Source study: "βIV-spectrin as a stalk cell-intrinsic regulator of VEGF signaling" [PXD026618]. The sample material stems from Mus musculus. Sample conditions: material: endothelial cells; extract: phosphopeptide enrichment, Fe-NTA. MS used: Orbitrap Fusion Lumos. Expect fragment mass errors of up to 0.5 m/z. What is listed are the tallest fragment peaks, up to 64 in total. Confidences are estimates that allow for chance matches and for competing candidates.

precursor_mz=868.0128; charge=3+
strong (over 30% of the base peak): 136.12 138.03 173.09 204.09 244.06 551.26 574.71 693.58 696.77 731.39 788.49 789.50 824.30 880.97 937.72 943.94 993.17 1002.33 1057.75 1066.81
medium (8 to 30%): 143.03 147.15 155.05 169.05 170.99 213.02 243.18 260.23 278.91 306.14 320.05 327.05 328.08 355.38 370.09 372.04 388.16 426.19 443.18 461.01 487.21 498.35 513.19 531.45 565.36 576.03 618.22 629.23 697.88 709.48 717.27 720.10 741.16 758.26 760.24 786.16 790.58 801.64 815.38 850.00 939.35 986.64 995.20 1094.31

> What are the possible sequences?
GDSIEEILADS(ph)EDEDEEEERGR, confident

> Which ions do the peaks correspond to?
824.30: y(14)-H3PO4(2+) | 731.39: y(12)-H3PO4(2+) | 574.71: y(9)(2+) | 880.97: y(15)-H3PO4(2+) | 173.09: b(2) | 696.77: y(11)(2+) | 758.26: y(6)-NH3 | 155.05: b(2)-H2O | 388.16: y(3) | 629.23: y(5)-NH3 | 986.64: y(16)(2+) | 850.00: b(15)(2+) | 260.23: b(3)

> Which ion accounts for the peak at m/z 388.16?
What appears at m/z 388.16 is y(3), namely the last 3 residues (RGR), charge 1+.

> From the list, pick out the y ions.
y3, y9, y11 and y16.

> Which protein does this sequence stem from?
RRP12-like protein (Rrp12, Q6P5B0), residues 1071 to 1092.